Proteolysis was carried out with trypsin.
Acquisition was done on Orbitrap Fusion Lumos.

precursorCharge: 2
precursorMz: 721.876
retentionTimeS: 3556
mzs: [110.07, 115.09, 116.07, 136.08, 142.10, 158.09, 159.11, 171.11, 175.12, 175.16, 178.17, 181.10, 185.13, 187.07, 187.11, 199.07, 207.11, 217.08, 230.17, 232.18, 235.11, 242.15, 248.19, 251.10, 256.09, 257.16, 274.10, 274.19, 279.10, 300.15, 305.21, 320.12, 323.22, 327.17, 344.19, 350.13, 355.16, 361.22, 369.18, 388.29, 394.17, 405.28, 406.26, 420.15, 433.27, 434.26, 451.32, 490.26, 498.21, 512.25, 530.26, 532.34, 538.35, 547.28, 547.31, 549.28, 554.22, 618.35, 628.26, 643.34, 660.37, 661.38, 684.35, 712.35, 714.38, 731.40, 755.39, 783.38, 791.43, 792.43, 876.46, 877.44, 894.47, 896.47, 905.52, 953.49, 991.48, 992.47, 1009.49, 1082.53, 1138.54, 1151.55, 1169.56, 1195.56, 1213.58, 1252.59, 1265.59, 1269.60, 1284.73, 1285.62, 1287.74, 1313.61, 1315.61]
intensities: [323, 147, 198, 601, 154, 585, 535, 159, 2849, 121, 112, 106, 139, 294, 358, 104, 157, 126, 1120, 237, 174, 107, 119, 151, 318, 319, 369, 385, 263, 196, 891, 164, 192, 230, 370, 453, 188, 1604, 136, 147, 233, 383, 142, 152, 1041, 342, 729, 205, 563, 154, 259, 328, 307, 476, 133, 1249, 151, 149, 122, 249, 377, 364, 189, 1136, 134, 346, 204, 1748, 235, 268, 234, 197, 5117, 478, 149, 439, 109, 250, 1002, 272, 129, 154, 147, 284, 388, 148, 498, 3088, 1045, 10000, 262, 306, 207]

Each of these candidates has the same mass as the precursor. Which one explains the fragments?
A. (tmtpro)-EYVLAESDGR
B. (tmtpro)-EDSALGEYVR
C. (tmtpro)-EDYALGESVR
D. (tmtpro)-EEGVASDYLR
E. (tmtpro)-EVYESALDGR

Answer: C
b and y ions that find a matching peak: 3 for A, 7 for B, 17 for C, 5 for D and 3 for E.

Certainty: secure
Fragment matches: Imm-Y 136.08 | y1-NH3 158.09 | int. SV-CO 159.11 | int. LG 171.11 | y1 175.12 | int. AL 185.13 | int. GE 187.07 | int. SV 187.11 | int. ES-H2O 199.07 | int. YA-CO 207.11 | int. ES 217.08 | int. YA 235.11 | int. ALG 242.15 | int. DY-CO 251.10 | int. GES-H2O 256.09 | y2-NH3 257.16 | int. GES 274.10 | y2 274.19 | int. DY 279.10 | int. LGE 300.15 | whole tag 305.21 | y3-NH3 344.19 | int. DYA 350.13 | y3 361.22 | a1 406.26 | b1 434.26 | y4 490.26 | y5-NH3 530.26 | y5 547.28 | b2 549.28 | y6-NH3 643.34 | y6 660.37 | a3 684.35 | b3 712.35 | y7-NH3 714.38 | y7 731.40 | a4 755.39 | b4 783.38 | y8-H2O 876.46 | y8-NH3 877.44 | y8 894.47 | b5 896.47 | b6 953.49 | y9-H2O 991.48 | y9-NH3 992.47 | y9 1009.49 | b7 1082.53 | b8-H2O 1151.55 | b8 1169.56